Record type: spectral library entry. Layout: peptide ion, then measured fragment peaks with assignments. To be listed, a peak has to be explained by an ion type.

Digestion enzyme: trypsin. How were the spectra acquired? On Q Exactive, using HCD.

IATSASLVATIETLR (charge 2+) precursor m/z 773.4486
157.133 22 a2
171.076 12 internal-TS-H2O
173.092 12 internal-AT
175.119 21 y1
185.128 41 b2
187.144 8 internal-TI-CO
189.086 6 internal-TS
201.123 9 internal-SL
215.139 5 internal-TI
242.113 19 internal-ATS-H2O
254.149 10 internal-ASL-H2O
260.124 6 internal-ATS
268.164 7 b3-H2O
272.160 5 internal-ASL
286.174 9 b3
288.203 6 y2
331.160 8 internal-ATSA
355.197 10 b4-H2O
389.248 13 y3
426.234 6 b5-H2O
513.265 11 b6-H2O
518.293 12 y4
531.276 6 b6
626.349 5 b7-H2O
631.375 15 y5
732.424 37 y6
785.447 5 y7-H2O
803.461 100 y7
884.514 5 y8-H2O
902.529 98 y8
1015.612 39 y9
1084.631 5 y10-H2O
1102.644 75 y10
1173.680 27 y11
1260.715 27 y12
1361.756 15 y13
1432.797 6 y14
Estimated probability: 99%